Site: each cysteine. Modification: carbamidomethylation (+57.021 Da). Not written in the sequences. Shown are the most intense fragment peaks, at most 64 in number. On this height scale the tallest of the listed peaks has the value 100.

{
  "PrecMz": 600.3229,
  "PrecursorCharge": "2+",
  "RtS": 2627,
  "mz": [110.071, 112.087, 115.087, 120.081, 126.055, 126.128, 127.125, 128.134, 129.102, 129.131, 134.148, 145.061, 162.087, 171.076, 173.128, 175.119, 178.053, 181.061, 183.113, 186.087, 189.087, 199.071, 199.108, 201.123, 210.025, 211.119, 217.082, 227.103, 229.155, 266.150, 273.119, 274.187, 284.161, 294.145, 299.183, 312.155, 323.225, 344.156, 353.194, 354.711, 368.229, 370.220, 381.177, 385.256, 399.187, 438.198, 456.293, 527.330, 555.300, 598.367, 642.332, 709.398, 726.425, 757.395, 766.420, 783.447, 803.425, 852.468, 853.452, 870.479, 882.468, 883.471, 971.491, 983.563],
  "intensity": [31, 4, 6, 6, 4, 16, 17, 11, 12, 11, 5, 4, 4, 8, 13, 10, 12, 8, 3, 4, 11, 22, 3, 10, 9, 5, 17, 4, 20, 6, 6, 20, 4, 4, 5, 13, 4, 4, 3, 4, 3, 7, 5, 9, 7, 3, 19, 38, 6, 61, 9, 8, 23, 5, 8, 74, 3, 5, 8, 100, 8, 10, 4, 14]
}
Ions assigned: {"112.087": "immonium R-NH3", "145.061": "internal SG", "173.128": "internal SL-CO", "183.113": "internal SL-H2O", "186.087": "internal GQ", "189.087": "a2", "199.071": "b2-H2O", "201.123": "internal SL", "217.082": "b2", "229.155": "y2", "273.119": "internal SGQ", "299.183": "internal AAR", "312.155": "b3-H2O", "344.156": "internal SGQA", "368.229": "y3-NH3", "370.220": "internal AAAR", "385.256": "y3", "399.187": "b4-H2O", "456.293": "y4", "527.330": "y5", "598.367": "y6", "709.398": "y7-NH3", "726.425": "y7", "766.420": "y8-NH3", "783.447": "y8", "852.468": "y9-H2O", "853.452": "y9-NH3", "870.479": "y9", "971.491": "b10", "983.563": "y10"}
Possible sequences:
- ESLSGQAAARPL (0.99)
Modifications: none
Monoisotopic mass: 1198.6306 Da
Matched intensity: 66%
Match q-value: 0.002
From protein: Cytochrome b-c1 complex subunit Rieske, mitochondrial (Uqcrfs1, Q9CR68)
Location: 53-64
Species: Mus musculus
Precursor neutral mass: 1198.631 Da
Cleavage: one end was not made by the enzyme
Stretches of unproven order: E1-S2, P11-L12

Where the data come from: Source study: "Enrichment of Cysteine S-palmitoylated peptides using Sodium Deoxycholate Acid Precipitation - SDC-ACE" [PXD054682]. The study covers Acyrthosiphon pisum and Mus musculus. The sample: material: tissue membrane protein fraction (pooled TMT mix of six tissues); tmt channels: kidney, heart, brain, liver, brown adipose tissue, white adipose tissue (2 replicates each), tissue mixture; extract: SDC-ACE enriched de-palmitoylated peptides; method: TMTpro labelling, high pH RP fractionation, Orbitrap Exploris 480, HCD; fraction: high pH fraction 03. Proteins were subjected to digestion with trypsin. Fragmentation: HCD.